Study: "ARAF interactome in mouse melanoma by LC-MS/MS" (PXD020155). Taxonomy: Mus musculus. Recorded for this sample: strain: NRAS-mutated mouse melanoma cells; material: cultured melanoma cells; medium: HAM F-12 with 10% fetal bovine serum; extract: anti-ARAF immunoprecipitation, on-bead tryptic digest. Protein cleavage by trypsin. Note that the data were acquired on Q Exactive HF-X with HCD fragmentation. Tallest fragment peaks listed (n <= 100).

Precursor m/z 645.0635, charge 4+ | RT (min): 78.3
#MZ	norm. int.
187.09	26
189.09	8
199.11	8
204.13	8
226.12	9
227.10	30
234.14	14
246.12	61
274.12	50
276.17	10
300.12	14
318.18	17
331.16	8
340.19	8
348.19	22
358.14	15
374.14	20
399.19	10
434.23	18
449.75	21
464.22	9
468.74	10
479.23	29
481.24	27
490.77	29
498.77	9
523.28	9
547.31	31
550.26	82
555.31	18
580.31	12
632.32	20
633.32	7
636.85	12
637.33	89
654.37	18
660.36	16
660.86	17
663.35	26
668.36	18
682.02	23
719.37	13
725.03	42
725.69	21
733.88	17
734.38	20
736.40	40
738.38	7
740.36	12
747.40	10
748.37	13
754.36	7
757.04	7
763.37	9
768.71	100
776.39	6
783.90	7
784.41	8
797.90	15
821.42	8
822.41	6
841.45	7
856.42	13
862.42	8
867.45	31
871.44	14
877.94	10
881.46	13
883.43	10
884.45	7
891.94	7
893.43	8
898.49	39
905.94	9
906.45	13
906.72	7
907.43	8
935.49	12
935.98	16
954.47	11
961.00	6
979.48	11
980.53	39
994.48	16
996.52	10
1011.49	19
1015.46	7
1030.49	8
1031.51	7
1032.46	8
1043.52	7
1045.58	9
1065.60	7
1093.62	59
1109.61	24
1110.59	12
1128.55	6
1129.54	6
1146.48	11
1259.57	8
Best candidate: SWMEDSLNRADNIFPFPERPR (probable, 90%)
PTMs: none; Theoretical neutral mass: 2576.2230 Da; Bond coverage: 7 of 20; Protein: Cytoplasmic polyadenylation element-binding protein 4 (Cpeb4, Q7TN98); Location: 359-379; Species: Mus musculus; Stretches of unproven order: S1-W2, D5-D11, N12-I13, P15-F16, P17-R21
Peak annotations: 654.37 y5+, 898.49 y7+, 449.75 y7++, 523.28 y8++, 636.85 y10++, 682.02 y17+++, 725.03 y18+++, 768.71 y19+++, 274.12 b2+, 637.33 y5-NH3+, 784.41 y6-NH3+, 881.46 y7-NH3+, 246.12 a2+
Likely also present: THLRDMIILPEM(ox)VGSMVGVYNGK, 4+, precursor 644.83. Ions: 204.13 y2+, 318.18 y3+, 481.24 y4+, 580.31 y5+, 736.40 y7+, 867.45 b7+, 954.47 y9+, 980.53 b8+, 1011.49 y10+, 1093.62 b9+